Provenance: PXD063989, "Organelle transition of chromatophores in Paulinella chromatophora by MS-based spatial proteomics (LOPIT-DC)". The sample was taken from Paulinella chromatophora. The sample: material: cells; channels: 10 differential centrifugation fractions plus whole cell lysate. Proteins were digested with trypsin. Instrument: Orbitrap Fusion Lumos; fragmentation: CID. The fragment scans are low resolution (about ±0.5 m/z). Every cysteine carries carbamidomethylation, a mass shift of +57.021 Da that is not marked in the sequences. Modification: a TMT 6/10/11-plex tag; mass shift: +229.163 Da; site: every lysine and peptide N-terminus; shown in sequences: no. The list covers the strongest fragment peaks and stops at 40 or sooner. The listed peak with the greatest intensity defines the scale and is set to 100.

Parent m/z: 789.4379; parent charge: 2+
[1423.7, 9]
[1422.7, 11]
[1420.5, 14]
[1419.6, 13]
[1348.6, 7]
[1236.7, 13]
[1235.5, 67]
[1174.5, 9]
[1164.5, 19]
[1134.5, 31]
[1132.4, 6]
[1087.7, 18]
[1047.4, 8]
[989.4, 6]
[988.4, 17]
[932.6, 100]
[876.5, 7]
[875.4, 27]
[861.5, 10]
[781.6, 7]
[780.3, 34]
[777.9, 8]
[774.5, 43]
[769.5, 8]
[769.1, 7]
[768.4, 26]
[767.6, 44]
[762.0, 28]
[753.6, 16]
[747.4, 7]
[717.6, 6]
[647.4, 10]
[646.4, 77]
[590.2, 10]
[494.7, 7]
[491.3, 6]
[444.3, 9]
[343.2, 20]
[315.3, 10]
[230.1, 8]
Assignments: [(491.3, "y5"), (590.2, "y6 +V"), (774.5, "y8 +AI"), (861.5, "y9 +S"), (932.6, "y10 +A"), (1047.4, "y11 +N(deam)"), (1134.5, "y12 +S"), (1235.5, "y13 +T"), (343.2, "b1 +I"), (444.3, "b2 +T"), (646.4, "b4 +SN(deam)"), (717.6, "b5 +A"), (875.4, "b7 +SA"), (988.4, "b8 +I"), (1087.7, "b9 +V"), (1174.5, "b10 +S"), (315.3, "a1"), (780.3, "parent-H2O^2+"), (647.4, "b4 isotope"), (876.5, "b7 isotope"), (989.4, "b8 isotope"), (1236.7, "y13 isotope")]
Plausible peptides:
1) ITSN(deam)ASAIVSSAAR, probability 99%
Mods: deamidation on N4
Molecular formula: C63[13C]4H117N18[15N]O24
Theoretical neutral mass: 1576.8623 Da
Precursor mass error: -0.7 ppm
Intensity explained: 69%
From protein: Phycocyanin beta subunit (cpcB, B1X534)
Location: 44-57
Measured neutral mass: 1576.861 Da